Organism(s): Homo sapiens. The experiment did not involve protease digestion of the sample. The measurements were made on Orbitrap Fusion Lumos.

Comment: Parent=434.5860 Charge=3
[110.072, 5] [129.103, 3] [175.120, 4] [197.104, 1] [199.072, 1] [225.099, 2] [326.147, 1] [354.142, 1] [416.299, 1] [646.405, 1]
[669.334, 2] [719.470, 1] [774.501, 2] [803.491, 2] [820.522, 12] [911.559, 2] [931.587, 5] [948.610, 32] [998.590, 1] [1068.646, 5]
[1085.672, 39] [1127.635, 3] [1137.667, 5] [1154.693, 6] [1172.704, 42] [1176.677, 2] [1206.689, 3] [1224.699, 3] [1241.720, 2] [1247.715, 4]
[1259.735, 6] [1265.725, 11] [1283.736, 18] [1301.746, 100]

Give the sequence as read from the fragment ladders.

Precursor: m/z 434.5860; charge: 3+; neutral mass: 1300.736 Da.

We read the y series from the C-terminus, starting from water plus a proton (19.018):
y1 175.120: +156.102 = R
y3 416.299: +241.179 = possibly K + L/I (order not shown)
y5 719.470: +303.171 = possibly F + R (order not shown)
y6 820.522: +101.052 = T
y7 948.610: +128.088 = K
y8 1085.672: +137.062 = H
y9 1172.704: +87.032 = S
From the last y ion up to MH+: 129.04 = perhaps E

The b ions, taken from the N-terminus, build up from a proton (1.007):
b(n) 354.142: +353.135 = a stretch that the mass alone does not identify
b(n) 1127.635: +773.493 = a stretch that the mass alone does not identify
MH+ less water exceeds the last b ion by 156.10, corresponding to R

That gives <gap 129.04>SHKT<gap 303.171><gap 241.179>R; these steps do not settle the rest.

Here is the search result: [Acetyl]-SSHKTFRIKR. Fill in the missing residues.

The gap of 129.04 is [Acetyl]-S, calculated 129.043.
The gap of 303.171 is FR, calculated 303.170.
The gap of 241.179 is IK, calculated 241.179.
The peptide's calculated mass is 1300.736 Da.

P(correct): 99%
Assigned peaks: prec at 1301.75, y9 at 1172.70, y8 at 1085.67, y7 at 948.61, y6 at 820.52, y9-H2O at 1154.69, H immonium at 110.07, y7-NH3 at 931.59, y8-NH3 at 1068.65, y1 at 175.12, b9 at 1127.64, internal-SH at 225.10, y6-NH3 at 803.49, b3 at 354.14, a3 at 326.15, y5 at 719.47, b2-H2O at 199.07, internal-SH-CO at 197.10, y3 at 416.30